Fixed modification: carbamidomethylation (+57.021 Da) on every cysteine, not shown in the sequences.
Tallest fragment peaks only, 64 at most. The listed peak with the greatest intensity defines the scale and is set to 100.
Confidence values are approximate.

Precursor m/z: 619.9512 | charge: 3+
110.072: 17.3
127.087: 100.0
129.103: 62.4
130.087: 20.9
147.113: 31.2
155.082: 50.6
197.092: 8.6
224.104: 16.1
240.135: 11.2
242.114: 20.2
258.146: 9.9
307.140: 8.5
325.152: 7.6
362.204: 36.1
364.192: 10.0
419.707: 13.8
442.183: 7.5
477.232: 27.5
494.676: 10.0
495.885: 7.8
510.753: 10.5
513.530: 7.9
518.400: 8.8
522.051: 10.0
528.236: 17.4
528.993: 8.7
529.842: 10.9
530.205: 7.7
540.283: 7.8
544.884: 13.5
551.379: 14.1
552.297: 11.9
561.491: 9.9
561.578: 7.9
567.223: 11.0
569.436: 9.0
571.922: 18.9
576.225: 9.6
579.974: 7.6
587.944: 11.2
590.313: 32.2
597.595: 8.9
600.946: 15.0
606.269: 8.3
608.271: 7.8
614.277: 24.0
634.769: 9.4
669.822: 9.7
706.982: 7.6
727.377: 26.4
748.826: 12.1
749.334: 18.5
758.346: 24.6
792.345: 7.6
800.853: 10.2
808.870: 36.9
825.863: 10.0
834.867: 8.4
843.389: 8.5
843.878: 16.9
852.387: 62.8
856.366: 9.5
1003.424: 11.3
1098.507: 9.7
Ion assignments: {"Imm-H": 110.072, "a2": 127.087, "y1-18": 129.103, "y1-17": 130.087, "y1": 147.113, "b2": 155.082, "b3-18": 224.104, "b3": 242.114, "y2-17": 258.146, "b4-18": 325.152, "y3": 362.204, "y6^2+": 364.192, "y7-17^2+": 419.707, "y4": 477.232, "y5": 590.313, "y15^3+": 600.946, "precursor-17^3+": 614.277, "b11^2+": 634.769, "y11-17^2+": 669.822, "y6": 727.377, "b13^2+": 748.826, "y12-18^2+": 749.334, "y12^2+": 758.346, "b14^2+": 792.345, "y13^2+": 808.870, "y14-18^2+": 843.389, "y14-17^2+": 843.878, "y14^2+": 852.387, "b15^2+": 856.366, "b9": 1003.424, "y9": 1098.507}
Peptide matches:
1. GPSTCQ[+0.9840]KENQHLDSQK (prob. 0.75)
2. GPSTCQKEN[+0.9840]QHLDSQK (prob. 0.20)
Positional isomers that this scan does not fully resolve.
Species: Homo sapiens
Precursor neutral mass: 1856.832 Da

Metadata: Organism(s): Homo sapiens. Experimental condition: material: ejaculated spermatozoa. The data were collected using HCD fragmentation.